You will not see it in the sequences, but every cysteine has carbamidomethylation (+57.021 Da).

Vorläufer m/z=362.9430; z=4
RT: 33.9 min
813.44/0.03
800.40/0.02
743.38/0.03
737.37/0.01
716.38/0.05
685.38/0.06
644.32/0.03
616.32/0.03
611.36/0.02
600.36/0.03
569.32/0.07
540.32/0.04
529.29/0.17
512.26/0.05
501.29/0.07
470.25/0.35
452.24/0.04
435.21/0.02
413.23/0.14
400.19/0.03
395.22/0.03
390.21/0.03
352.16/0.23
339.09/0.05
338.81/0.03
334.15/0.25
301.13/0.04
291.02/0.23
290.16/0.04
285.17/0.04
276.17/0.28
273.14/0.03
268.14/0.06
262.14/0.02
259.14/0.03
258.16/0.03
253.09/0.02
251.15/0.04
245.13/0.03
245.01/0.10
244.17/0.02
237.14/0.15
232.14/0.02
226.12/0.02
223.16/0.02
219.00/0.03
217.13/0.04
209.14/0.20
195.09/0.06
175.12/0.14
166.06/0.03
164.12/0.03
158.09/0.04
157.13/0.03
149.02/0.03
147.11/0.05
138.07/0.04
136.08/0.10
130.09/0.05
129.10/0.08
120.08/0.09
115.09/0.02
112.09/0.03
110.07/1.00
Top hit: HVDQRPFVGHTR 0.99
Mods: none | Calculated monoisotopic mass: 1447.7433 Da | Explained intensity: 67% | Bond coverage: 9 of 11 | From protein: Glutamate-rich WD repeat-containing protein 1 (GRWD1, Q9BQ67) | Position in protein: 251-262 | Organism: Homo sapiens | Neutral mass: 1447.743 Da
Fragment assignments: imm H at 110.07; imm R-NH3 at 112.09; imm F at 120.08; y1-NH3 at 158.09; y1 at 175.12; internal-GH at 195.09; a2 at 209.14; b2 at 237.14; b6³⁺ at 245.13; y2-H2O at 258.16; y2-NH3 at 259.14; y2 at 276.17; internal-QR at 285.17; b3-H2O at 334.15; b3 at 352.16; y3-H2O at 395.22; internal-DQR at 400.19; y3 at 413.23; y4-H2O at 452.24; y4 at 470.25; internal-QRPF at 529.29; y5 at 569.32; y6 at 716.38; y7 at 813.44

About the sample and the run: Origin (species): Homo sapiens. Sample conditions: strain: HEK293T; material: cells; method: Q Exactive, data-dependent MS/MS. The data were collected using HCD fragmentation.